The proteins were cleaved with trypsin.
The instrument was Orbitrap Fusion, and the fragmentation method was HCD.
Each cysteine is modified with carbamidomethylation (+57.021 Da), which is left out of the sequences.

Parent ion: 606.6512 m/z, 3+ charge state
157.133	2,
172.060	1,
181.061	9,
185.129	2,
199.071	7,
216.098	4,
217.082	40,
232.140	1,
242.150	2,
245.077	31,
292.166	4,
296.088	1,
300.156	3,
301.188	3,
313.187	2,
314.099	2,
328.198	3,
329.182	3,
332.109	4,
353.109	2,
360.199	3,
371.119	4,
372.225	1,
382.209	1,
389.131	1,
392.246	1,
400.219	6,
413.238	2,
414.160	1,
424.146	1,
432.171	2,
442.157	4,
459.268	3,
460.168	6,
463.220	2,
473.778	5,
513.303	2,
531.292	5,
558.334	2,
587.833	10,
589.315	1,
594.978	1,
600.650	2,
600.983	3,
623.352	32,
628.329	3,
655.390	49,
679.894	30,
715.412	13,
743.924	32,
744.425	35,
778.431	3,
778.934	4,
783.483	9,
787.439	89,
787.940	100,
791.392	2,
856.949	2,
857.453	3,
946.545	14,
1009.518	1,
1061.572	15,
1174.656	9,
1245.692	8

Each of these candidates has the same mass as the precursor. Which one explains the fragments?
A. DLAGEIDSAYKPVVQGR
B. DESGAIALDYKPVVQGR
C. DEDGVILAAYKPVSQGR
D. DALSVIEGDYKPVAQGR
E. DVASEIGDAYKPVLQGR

Choice B, DESGAIALDYKPVVQGR.

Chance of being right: 99%
Matched peaks: 787.940 (y15^2 M+1) | 787.439 (y15^2) | 655.390 (y6) | 217.082 (a2) | 744.425 (y14^2 M+1) | 623.352 (y11^2) | 743.924 (y14^2) | 245.077 (b2) | 679.894 (y12^2) | 1061.572 (y9) | 946.545 (y8) | 715.412 (y13^2) | 587.833 (y10^2) | 783.483 (y7) | 1174.656 (y10) | 1245.692 (y11) | 460.168 (b5) | 473.778 (y8^2) | 531.292 (y9^2) | 332.109 (b3) | 216.098 (int. SGA) | 778.934 (y15-18^2 M+1) | 292.166 (int. YK) | 442.157 (b5-18) | 371.119 (b4-18) | 459.268 (y4) | 778.431 (y15-18^2) | 600.983 (parent-18^3 M+1) | 300.156 (int. ALD) | 329.182 (int. SGAI) | 360.199 (y3) | 328.198 (y6^2) | 463.220 (int. ALDY) | 600.650 (parent-18^3) | 313.187 (int. GAIA) | 185.129 (int. AI) | 314.099 (b3-18) | 432.171 (a5) | 242.150 (int. GAI) | 413.238 (int. IALD) | 558.334 (y5) | 157.133 (int. AI-28) | 392.246 (y7^2) | 389.131 (b4) | 232.140 (y2)